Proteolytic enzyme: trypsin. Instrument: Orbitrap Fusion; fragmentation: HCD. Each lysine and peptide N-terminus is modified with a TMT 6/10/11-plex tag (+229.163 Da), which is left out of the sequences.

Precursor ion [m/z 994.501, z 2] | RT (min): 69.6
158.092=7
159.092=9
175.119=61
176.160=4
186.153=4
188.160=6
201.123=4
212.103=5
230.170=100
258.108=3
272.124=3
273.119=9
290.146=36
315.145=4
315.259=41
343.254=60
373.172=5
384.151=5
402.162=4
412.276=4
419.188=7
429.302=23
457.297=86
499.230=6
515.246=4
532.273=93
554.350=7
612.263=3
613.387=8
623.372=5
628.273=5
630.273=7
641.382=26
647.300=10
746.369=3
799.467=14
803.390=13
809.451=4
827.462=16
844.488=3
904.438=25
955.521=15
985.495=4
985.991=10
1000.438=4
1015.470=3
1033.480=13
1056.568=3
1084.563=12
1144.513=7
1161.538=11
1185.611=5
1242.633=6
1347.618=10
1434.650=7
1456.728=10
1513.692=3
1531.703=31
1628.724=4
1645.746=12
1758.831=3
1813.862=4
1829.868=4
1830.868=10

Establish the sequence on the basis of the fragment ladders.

Precursor: m/z 994.501; charge: 2+; neutral mass: 1986.987 Da.

Beginning at water plus a proton (19.018), read the y ions from the C-terminus:
y1 175.119: +156.101 = R
y2 290.146: +115.027 = D
y3 419.188: +129.042 = E
y4 532.273: +113.085 = L/I
y5 647.300: +115.027 = D
y6 746.369: +99.069 = V
y7 803.390: +57.021 = G
y8 904.438: +101.048 = T
y9 1033.480: +129.042 = E
y10 1161.538: +128.058 = Q
y11 1347.618: +186.080 = W
y12 1434.650: +87.032 = S
y13 1531.703: +97.053 = P
y14 1645.746: +114.043 = N
Whole peptide (MH+) minus the last y ion: 342.25 = L/I with the terminal +229.16

b series, read from the N-terminus, starting from a proton (1.007):
b1 343.254: +342.247 = L/I with the terminal +229.16
b2 457.297: +114.043 = N
b3 554.350: +97.053 = P
b4 641.382: +87.032 = S
b5 827.462: +186.080 = W
b6 955.521: +128.059 = Q
b7 1084.563: +129.042 = E
b8 1185.611: +101.048 = T
b9 1242.633: +57.022 = G
b11 1456.728: +214.095 = perhaps D + V (order unknown)

The matching peptide is LNPSWQETGVDIEDR; 1986.985 Da is its calculated mass. The steps do not tell L from I, so the letters chosen there are not shown by the ladders.

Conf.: confident
Annotated peaks: 175.119 [y1+], 290.146 [y2+], 419.188 [y3+], 532.273 [y4+], 647.300 [y5+], 746.369 [y6+], 803.390 [y7+], 904.438 [y8+], 1033.480 [y9+], 1161.538 [y10+], 1347.618 [y11+], 1434.650 [y12+], 1531.703 [y13+], 1645.746 [y14+], 343.254 [b1+], 457.297 [b2+], 554.350 [b3+], 641.382 [b4+], 827.462 [b5+], 955.521 [b6+], 1084.563 [b7+], 1185.611 [b8+], 1242.633 [b9+], 1456.728 [b11+], 158.092 [y1-NH3+], 273.119 [y2-NH3+], 402.162 [y3-NH3+], 515.246 [y4-NH3+], 630.273 [y5-NH3+], 1015.470 [y9-H2O+], 1144.513 [y10-NH3+], 1513.692 [y13-H2O+], 1628.724 [y14-NH3+], 623.372 [b4-H2O+], 809.451 [b5-H2O+], 315.259 [a1+], 429.302 [a2+], 613.387 [a4+], 799.467 [a5+], 1056.568 [a7+], 985.495 [precursor-H2O++], 985.991 [precursor-NH3++], 212.103 [internal NP], 258.108 [internal QE], 272.124 [internal GVD], 315.145 [internal WQ], 373.172 [internal TGVD], 499.230 [internal PSWQ], 628.273 [internal PSWQE], 159.092 [imm. W], 230.170 [whole tag]